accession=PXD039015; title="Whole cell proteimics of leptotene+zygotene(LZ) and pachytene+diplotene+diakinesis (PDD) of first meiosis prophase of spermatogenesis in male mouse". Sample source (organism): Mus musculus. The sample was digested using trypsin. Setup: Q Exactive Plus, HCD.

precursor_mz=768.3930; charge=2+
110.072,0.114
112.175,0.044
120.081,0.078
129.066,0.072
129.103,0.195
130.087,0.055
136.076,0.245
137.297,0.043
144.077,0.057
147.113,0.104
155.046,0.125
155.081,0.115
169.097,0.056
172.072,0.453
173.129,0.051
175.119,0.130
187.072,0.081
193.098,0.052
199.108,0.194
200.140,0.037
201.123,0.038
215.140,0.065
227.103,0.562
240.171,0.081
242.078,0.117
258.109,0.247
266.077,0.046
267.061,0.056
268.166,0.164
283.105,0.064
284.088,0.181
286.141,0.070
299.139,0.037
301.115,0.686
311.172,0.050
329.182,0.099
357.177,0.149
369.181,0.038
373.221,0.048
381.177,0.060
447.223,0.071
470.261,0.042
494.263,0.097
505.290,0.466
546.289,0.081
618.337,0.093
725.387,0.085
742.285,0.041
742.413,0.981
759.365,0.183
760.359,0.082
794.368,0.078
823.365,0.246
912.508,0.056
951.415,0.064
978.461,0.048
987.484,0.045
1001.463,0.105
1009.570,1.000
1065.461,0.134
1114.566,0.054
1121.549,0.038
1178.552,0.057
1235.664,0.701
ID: NGEPEPGIPVVNGEK (confidence 0.99)
Precursor error: +5.7 ppm
Matched intensity: 68%
Bond coverage: 8 of 14
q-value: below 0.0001
Assigned peaks:
| m/z | ion |
|---|---|
| 129.10 | y(1)-H2O |
| 130.09 | y(1)-NH3 |
| 144.08 | a(2) |
| 147.11 | y(1) |
| 155.05 | b(2)-NH3 |
| 155.08 | internal-PG |
| 172.07 | b(2) |
| 187.07 | internal-GE |
| 199.11 | internal-EP-CO |
| 227.10 | internal-EP |
| 268.17 | internal-PGI |
| 283.11 | b(3)-H2O |
| 284.09 | b(3)-NH3 |
| 301.12 | b(3) |
| 381.18 | internal-PEPG |
| 447.22 | y(4) |
| 494.26 | internal-PEPGI |
| 505.29 | y(10)^2 |
| 546.29 | y(5) |
| 618.34 | y(12)^2 |
| 725.39 | y(7)-NH3 |
| 742.41 | y(7) |
| 794.37 | b(8) |
| 912.51 | y(9) |
| 1009.57 | y(10) |
| 1235.66 | y(12) |